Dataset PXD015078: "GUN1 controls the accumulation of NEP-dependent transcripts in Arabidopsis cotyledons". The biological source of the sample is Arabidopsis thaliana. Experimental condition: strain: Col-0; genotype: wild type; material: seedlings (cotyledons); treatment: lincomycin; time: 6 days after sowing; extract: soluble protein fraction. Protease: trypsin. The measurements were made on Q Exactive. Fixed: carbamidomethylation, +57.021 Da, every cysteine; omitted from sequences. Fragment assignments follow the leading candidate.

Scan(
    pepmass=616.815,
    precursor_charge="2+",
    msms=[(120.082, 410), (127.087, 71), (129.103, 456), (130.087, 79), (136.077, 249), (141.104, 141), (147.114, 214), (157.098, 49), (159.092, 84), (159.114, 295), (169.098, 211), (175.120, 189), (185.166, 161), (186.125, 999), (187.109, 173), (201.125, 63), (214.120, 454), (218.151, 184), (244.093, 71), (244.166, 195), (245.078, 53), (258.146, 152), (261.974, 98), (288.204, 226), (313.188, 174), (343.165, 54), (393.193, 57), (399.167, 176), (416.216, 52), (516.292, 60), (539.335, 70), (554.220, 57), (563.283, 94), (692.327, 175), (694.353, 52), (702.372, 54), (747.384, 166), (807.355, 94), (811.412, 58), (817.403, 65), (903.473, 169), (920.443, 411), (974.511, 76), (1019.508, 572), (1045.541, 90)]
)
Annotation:
147.11  y1 +K
244.17  y2 +P
416.22  y4 +GS(fo)
563.28  y5 +F
692.33  y6 +E
807.36  y7 +D
920.44  y8 +L
1019.51  y9 +V
214.12  b2 +NV
313.19  b3 +V
817.40  b7
129.10  y1-H2O
130.09  y1-NH3
186.13  a2
245.08  internal DE
120.08  Imm-F
Best hit: NVVLDEFGS(fo)PK, probability 90%
Molecular formula: C55H85N13O19; Calculated mass: 1231.6085 Da; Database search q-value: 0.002; Order not fixed by the main ion series: N1-V2, G8-S9